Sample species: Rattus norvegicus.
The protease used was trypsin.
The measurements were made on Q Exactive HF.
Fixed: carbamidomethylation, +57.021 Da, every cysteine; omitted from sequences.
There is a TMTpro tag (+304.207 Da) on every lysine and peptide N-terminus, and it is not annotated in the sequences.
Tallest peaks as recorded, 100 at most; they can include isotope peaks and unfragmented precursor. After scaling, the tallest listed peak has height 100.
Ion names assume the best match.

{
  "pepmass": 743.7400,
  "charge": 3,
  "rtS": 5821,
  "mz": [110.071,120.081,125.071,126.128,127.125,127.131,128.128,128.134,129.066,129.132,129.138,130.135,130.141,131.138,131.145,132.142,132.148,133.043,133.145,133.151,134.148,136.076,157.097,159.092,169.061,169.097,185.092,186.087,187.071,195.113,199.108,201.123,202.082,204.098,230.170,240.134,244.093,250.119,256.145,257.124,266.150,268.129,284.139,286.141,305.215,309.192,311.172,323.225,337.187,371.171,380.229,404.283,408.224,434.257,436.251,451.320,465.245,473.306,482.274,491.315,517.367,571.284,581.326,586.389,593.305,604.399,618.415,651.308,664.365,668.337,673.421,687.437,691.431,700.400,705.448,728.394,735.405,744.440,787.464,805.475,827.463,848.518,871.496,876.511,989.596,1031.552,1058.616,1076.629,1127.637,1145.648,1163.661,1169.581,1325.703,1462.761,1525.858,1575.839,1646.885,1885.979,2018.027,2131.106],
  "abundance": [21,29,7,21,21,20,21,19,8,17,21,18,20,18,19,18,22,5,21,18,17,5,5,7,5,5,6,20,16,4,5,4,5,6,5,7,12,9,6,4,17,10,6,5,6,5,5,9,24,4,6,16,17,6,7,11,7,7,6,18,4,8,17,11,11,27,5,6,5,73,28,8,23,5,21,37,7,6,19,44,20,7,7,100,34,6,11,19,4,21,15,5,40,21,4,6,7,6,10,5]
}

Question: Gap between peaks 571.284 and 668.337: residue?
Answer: The gap equals 97.053 and corresponds to proline (P), which has a residue mass of 97.053.

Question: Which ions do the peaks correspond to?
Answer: b6 = 876.511, y8 = 668.337, b5 = 805.475, b7 = 989.596, b4-H2O = 673.421, b3 = 604.399, internal PPAA = 337.187, b4 = 691.431, reporter ion = 132.148, b9-H2O = 1145.648, reporter ion = 127.125, reporter ion = 126.128, reporter ion = 133.145, reporter ion = 129.138, reporter ion = 128.128, reporter ion = 130.141, y2-H2O = 186.087, reporter ion = 127.131, b8 = 1076.629, reporter ion = 128.134, reporter ion = 131.145, b5-H2O = 787.464, reporter ion = 130.135, reporter ion = 131.138, reporter ion = 133.151, reporter ion = 132.142, b2 = 491.315, internal PPAAA = 408.224, reporter ion = 134.148, internal PPA = 266.150, reporter ion = 129.132, y2-NH3 = 187.071, b1 = 404.283, b9 = 1163.661, y3-NH3 = 244.093, b8-H2O = 1058.616, b3-H2O = 586.389, internal SPT-H2O = 268.129, internal AG = 129.066, y7 = 571.284, b2-H2O = 473.306, a6 = 848.518, internal PAA = 240.134, internal PPAAAG = 465.245, tag ion = 305.215, y8-NH3 = 651.308, y2 = 204.098, internal SP = 185.092, internal SN = 202.082, internal PAAA = 311.172, internal SP-CO = 157.097, internal PA = 169.097, internal SPT = 286.141, internal PT = 199.108, internal AGQ = 257.124, internal PP = 195.113, internal SL = 201.123

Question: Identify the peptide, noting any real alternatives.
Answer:
* VSLSNALSSPTSLPPAAAGQG, probability 99%

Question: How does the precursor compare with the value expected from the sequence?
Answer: m/z calculated: 743.7397. Resulting error: +0.4 ppm.

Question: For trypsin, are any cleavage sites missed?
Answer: The peptide contains none.